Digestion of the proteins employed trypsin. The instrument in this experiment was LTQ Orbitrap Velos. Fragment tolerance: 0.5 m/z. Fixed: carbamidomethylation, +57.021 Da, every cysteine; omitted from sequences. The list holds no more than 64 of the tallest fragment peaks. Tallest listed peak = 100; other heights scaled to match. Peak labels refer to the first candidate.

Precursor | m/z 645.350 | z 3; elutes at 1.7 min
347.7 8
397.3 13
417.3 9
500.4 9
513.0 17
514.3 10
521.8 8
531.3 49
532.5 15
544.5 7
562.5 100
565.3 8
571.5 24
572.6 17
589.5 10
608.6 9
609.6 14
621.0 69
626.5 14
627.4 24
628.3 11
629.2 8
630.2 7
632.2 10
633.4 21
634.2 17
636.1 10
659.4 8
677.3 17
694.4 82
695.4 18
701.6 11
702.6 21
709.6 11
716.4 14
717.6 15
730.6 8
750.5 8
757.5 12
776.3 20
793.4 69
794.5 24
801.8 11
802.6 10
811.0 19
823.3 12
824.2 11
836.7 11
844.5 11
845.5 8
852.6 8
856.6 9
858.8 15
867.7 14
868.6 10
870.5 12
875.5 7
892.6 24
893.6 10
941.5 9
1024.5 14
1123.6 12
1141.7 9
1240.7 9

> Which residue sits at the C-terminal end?
Residue: arginine (R).

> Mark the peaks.
| m/z | ion |
|---|---|
| 397.3 | y6++ |
| 417.3 | y3 |
| 500.4 | b4 |
| 514.3 | y4-NH3 |
| 521.8 | b10++ |
| 531.3 | y4 |
| 532.5 | y4 iso1 |
| 562.5 | b11-H2O++ |
| 571.5 | b11++ |
| 589.5 | y10++ |
| 621.0 | b12++ |
| 677.3 | y5-NH3 |
| 694.4 | y5 |
| 695.4 | y5 iso1 |
| 702.6 | b13++ |
| 750.5 | b14-H2O++ |
| 757.5 | b7 |
| 793.4 | y6 |
| 794.5 | y6 iso1 |
| 811.0 | y14++ |
| 852.6 | b8-H2O |
| 867.7 | y15++ |
| 870.5 | b8 |
| 875.5 | y7-NH3 |
| 892.6 | y7 |
| 893.6 | y7 iso1 |
| 941.5 | b9 |
| 1141.7 | b11 |
| 1240.7 | b12 |

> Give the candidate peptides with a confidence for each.
1. LSLWSGLLATVVYNQNR, 99%

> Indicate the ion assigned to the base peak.
What appears at m/z 562.5 is b11-H2O++, namely the first 11 residues (LSLWSGLLATV), charge 2+ after loss of water.

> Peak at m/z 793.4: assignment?
m/z 793.4 is y6: the last 6 residues (VYNQNR), charge 1+.

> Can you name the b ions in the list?
b4, b7, b8, b9, b10, b11, b12 and b13.